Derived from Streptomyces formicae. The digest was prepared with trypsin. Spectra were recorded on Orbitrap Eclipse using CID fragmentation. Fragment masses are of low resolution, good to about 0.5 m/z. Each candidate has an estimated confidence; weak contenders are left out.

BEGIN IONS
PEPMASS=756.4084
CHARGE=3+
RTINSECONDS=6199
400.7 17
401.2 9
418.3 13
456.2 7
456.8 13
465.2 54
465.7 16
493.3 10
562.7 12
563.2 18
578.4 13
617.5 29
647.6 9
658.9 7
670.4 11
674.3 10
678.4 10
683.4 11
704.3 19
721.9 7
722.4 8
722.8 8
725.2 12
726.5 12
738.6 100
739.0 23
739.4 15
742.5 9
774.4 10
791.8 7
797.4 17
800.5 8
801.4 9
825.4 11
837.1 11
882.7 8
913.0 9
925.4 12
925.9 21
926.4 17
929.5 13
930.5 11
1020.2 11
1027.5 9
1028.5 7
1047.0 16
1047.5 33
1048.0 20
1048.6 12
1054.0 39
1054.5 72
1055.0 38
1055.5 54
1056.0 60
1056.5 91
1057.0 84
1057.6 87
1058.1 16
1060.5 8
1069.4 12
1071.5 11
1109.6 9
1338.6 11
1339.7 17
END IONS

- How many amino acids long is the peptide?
  Residue count: 17.

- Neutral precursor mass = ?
  2266.203 Da; that is (m/z − 1.00728) times 3.

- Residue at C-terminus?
  Residue: arginine (R).

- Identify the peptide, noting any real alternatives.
  (+304.21)-LC(+57.02)FVTQAVDEIGEGLRR (99%)

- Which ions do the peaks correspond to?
  418.3: b1
456.2: y8-H2O²⁺
465.2: y8²⁺
578.4: b2
617.5: y16³⁺
722.8: y13²⁺
725.2: b3 or b10-H2O²⁺
800.5: y7
925.4: b5 or y16²⁺
929.5: y8
1047.5: b16²⁺
1338.6: b9

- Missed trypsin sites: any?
  Total missed: 1 (after R16).

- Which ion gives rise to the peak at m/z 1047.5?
  The ion observed at m/z 1047.5 is b16²⁺. It represents the first 16 residues (LCFVTQAVDEIGEGLR), charge 2+.